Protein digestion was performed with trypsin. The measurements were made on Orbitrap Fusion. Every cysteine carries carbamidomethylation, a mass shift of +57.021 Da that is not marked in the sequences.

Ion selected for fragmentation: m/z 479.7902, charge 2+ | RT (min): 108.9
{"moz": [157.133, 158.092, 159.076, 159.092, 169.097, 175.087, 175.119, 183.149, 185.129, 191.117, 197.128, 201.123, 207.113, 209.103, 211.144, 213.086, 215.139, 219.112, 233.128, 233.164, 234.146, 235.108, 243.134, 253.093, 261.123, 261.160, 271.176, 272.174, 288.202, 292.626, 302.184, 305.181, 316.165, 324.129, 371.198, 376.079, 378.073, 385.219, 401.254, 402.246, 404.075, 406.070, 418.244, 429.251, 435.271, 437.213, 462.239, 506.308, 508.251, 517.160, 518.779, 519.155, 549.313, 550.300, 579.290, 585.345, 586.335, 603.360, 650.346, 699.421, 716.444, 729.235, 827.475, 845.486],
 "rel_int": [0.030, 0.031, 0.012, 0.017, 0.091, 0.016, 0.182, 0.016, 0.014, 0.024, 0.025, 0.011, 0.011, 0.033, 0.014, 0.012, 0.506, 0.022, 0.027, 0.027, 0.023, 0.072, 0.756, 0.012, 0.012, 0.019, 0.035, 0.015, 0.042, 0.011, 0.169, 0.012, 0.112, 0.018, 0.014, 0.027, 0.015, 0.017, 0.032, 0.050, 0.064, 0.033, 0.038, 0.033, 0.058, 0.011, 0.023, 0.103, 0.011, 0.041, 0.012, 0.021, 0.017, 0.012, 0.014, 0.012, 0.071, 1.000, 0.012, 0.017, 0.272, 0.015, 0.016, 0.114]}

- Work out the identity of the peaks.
  175.119: y_1 +R; 288.202: y_2 +L; 435.271: y_3 +F; 506.308: y_4 +A; 603.360: y_5 +P; 302.184: y_5++; 716.444: y_6 +I; 845.486: y_7 +E; 243.134: b_2 +IE; 158.092: y_1-NH3; 271.176: y_2-NH3; 418.244: y_3-NH3; 586.335: y_5-NH3; 699.421: y_6-NH3; 827.475: y_7-H2O; 215.139: a_2; 169.097: internal-PA; 183.149: internal-IP-CO; 191.117: internal-AF-CO; 211.144: internal-IP; 219.112: internal-AF; 233.164: internal-FL-CO; 261.160: internal-FL; 316.165: internal-PAF; 429.251: internal-IPAF

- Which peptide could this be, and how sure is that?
  IEIPAFLR
Estimated probability: 99%

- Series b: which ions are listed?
  b2.

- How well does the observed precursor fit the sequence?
  Expected m/z 479.7897; deviation +1.1 ppm.

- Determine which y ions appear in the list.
  y1, y2, y3, y4, y5, y6 and y7.

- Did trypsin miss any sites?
  No missed sites.